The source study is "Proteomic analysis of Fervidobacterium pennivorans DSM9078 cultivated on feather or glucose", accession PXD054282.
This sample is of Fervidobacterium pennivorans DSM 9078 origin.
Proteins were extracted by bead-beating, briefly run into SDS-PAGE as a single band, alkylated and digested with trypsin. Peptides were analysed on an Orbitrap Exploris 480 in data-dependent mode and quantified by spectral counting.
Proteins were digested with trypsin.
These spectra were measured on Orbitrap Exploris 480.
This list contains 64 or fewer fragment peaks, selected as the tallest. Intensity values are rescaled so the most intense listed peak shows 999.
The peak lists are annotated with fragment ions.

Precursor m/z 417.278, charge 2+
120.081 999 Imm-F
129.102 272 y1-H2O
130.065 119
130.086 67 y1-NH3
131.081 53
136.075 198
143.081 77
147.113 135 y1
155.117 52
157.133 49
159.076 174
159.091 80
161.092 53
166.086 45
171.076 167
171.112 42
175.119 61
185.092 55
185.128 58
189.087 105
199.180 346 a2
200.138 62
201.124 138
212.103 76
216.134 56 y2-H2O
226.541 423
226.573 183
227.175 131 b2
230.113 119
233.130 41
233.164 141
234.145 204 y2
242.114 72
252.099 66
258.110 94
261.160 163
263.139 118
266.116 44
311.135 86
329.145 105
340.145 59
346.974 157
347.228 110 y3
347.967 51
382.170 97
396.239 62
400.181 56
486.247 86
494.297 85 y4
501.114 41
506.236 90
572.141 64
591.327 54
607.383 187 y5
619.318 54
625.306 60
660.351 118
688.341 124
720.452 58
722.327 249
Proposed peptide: IIIFISK (confidence 99%)
PTMs: none
Formula: C42H72N8O9
Theoretical neutral mass: 832.5422 Da
Share of listed intensity explained: 35%
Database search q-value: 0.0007
Source protein: CBS domain-containing protein (Ferpe_1130, H9UCI8)
Location: 133-139
Organism: Fervidobacterium pennivorans
Neutral mass: 832.541 Da
Order not shown by the fragments: none